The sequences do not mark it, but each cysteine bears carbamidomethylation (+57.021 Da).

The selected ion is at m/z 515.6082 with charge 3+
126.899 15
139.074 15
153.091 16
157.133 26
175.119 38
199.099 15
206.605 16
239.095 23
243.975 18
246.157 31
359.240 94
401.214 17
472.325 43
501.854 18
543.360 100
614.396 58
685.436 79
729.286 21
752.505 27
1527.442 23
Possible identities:
#1 LGCDAETLAAALLAR (confidence 99%)
Mods: only the fixed ones
Share of listed intensity explained: 67%
Peak annotations:
m/z 175.119: y1
m/z 246.157: y2
m/z 359.240: y3
m/z 472.325: y4
m/z 543.360: y5
m/z 614.396: y6
m/z 685.436: y7
m/z 729.286: b7-18

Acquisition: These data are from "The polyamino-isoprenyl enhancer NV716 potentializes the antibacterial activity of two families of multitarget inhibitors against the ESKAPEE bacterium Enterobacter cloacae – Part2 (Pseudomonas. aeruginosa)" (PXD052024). The specimen is from Pseudomonas aeruginosa BWHPSA046. Target proteins of the cyclophostin/cyclipostin analog inhibitor probe CyC32yne were captured from a total lysate of Pseudomonas aeruginosa PAO1 by click-chemistry activity-based protein profiling. Probe-treated lysate was compared with a DMSO control lysate by label-free proteomics. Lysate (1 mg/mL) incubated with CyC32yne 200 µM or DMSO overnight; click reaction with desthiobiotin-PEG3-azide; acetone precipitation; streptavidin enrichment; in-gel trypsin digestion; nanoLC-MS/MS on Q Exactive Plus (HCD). The sample: strain: PAO1; material: total cell lysate; extract: streptavidin enrichment of desthiobiotin-clicked proteins. enzyme=trypsin. These spectra were measured on Q Exactive Plus. The peak lists were processed by MaxQuant, which moves fragments of known charge to their 1+ m/z.